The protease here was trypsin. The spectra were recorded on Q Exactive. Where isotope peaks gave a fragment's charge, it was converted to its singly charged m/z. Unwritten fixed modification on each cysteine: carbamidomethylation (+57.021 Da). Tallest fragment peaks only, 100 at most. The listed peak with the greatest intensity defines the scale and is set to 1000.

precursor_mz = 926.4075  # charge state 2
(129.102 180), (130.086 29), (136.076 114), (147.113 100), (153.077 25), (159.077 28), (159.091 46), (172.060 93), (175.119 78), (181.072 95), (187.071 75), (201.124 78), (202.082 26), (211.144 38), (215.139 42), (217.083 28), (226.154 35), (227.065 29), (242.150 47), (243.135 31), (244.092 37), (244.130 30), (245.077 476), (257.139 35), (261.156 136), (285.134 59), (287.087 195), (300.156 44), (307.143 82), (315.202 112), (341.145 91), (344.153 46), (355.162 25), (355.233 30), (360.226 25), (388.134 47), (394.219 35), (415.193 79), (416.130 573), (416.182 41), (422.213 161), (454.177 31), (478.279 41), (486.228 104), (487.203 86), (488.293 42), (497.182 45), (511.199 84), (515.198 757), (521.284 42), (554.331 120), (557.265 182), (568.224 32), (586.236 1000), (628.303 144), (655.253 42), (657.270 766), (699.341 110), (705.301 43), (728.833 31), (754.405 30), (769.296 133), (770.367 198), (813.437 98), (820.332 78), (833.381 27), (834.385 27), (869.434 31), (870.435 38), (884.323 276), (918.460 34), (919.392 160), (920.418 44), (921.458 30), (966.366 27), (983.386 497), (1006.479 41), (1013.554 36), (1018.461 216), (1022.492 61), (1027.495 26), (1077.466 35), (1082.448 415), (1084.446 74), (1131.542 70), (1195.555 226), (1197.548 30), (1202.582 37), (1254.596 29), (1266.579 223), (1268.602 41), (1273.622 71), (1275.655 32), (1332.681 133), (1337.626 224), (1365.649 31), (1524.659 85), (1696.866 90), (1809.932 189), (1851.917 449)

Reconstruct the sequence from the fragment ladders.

The uncharged mass of the precursor at m/z 926.4075 (2+) is 1850.800 Da.

y ions in order from the C-terminus, measured from water plus a proton (19.018):
y1 147.113: +128.095 = K
y2 307.143: +160.030 = C(+57.02)
y3 454.177: +147.034 = M(+15.99)
y4 511.199: +57.022 = G
y6 655.253: +144.054 = possibly G + S (order not shown)
y7 769.296: +114.043 = N
y8 884.323: +115.027 = D
y9 983.386: +99.063 = V
y10 1082.448: +99.062 = V
y12 1266.579: +184.131 = possibly A + L/I (order not shown)
y13 1337.626: +71.047 = A
Whole peptide (MH+) minus the last y ion: 514.18 = a stretch that the mass alone does not identify

Series: b; read from: N-terminus; start: a proton (1.007):
b? 172.060: +171.053 = possibly G + N (order not shown)
b? 287.087: +115.027 = D
b? 416.130: +129.043 = E
b? 515.198: +99.068 = V
b? 586.236: +71.038 = A
b? 657.270: +71.034 = A
b? 1254.596: +597.326 = a stretch that the mass alone does not identify

b 657.270 plus y 1082.448 differs from the neutral mass plus two protons by 113.10 = L/I
b 1254.596 plus y 655.253 differs from the neutral mass plus two protons by 57.03 = G
b 1254.596 plus y 511.199 differs from the neutral mass plus two protons by 87.02 = S

Reading, N- to C-terminus: [171.053 Da]DEVAALVVDNGSGM(+15.99)CK (unresolved stretches are given as masses). Each L may be isoleucine.

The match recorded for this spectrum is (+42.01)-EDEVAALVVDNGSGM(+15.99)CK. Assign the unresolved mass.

171.053 = (+42.01)-E (calculated 171.053)
The whole peptide comes to 1850.803 Da, against 1850.800 measured.

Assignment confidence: 0.99
Identified fragments:
* 129.102 = y1-H2O
* 130.086 = y1-NH3
* 147.113 = y1
* 172.060 = b1
* 202.082 = int GSG
* 217.083 = int DE-CO
* 227.065 = int DE-H2O
* 242.150 = int VAA
* 245.077 = int DE
* 287.087 = b2
* 300.156 = int EVA
* 307.143 = y2
* 355.233 = int VAAL
* 388.134 = a3
* 416.130 = b3
* 454.177 = y3
* 487.203 = a4
* 497.182 = b4-H2O
* 511.199 = y4
* 515.198 = b4
* 568.224 = b5-H2O
* 586.236 = b5
* 655.253 = y6
* 657.270 = b6
* 705.301 = y7-CH4SO
* 769.296 = y7
* 884.323 = y8
* 919.392 = y9-CH4SO
* 966.366 = y9-NH3
* 983.386 = y9
* 1018.461 = y10-CH4SO
* 1082.448 = y10
* 1131.542 = y11-CH4SO
* 1195.555 = y11
* 1202.582 = y12-CH4SO
* 1254.596 = b12
* 1266.579 = y12
* 1273.622 = y13-CH4SO
* 1337.626 = y13